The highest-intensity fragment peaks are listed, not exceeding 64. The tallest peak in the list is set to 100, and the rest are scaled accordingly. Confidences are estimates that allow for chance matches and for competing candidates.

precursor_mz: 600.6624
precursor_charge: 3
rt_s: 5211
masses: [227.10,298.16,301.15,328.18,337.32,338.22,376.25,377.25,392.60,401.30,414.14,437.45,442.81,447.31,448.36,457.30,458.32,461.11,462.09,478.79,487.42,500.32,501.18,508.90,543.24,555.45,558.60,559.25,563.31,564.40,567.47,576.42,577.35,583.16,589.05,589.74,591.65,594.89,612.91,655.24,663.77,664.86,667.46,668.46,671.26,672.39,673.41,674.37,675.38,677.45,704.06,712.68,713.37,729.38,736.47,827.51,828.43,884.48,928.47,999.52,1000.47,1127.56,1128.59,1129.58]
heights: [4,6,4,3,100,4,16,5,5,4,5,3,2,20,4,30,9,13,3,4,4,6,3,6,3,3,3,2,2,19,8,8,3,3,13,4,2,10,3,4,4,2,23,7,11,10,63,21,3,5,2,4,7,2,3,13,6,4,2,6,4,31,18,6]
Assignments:
- 376.25: y1 +K[TMT6plex]
- 447.31: y2 +A
- 576.42: y3 +E
- 673.41: y4 +P
- 337.32: y4++
- 401.30: y5++ +Q
- 487.42: y7++ +GD
- 567.47: y8++ +C[Carbamidomethyl]
- 457.30: b2 +[TMT6plex]-QV
- 667.46: b4 +PI
- 827.51: b5 +C[Carbamidomethyl]
- 884.48: b6 +G
- 442.81: b6++
- 999.52: b7 +D
- 500.32: b7++
- 1127.56: b8 +Q
- 564.40: b8++
- 612.91: b9++ +P
- 677.45: b10++ +E
- 594.89: precursor-H2O+++
- 377.25: y1 isotope
- 448.36: y2 isotope
- 458.32: b2 isotope
- 577.35: y3 isotope
- 674.37: y4 isotope
- 828.43: b5 isotope
- 1000.47: b7 isotope
- 1128.59: b8 isotope
Leading candidate: [TMT6plex]-QVPIC[Carbamidomethyl]GDQPEAK[TMT6plex] (99%)
Elemental formula: C72[13C]8H132N18[15N]2O24S
Precursor error: +0.0 ppm
Bonds covered: 9 of 11
Source protein: Metalloreductase STEAP3 (STEAP3, Q658P3)
Taxon: Homo sapiens
Residues whose order the peaks leave open: Q1-V2, P3-I4

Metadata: Origin (species): Homo sapiens. The study used BioID2 proximity labeling in intact cells to find proteins that selectively interact with the GTP-bound (active) form of Gαi1. Biotinylated proteins from cells expressing BioID2-tagged Gαi1 constructs, including a constitutively active mutant, were compared by TMT 10-plex quantitative proteomics. All conditions are multiplexed in one pooled, fractionated sample. Enzymatic digestion was performed using trypsin. Instrument and fragmentation method: Orbitrap Fusion, CID. Fragment masses are of low resolution, good to about 0.5 m/z.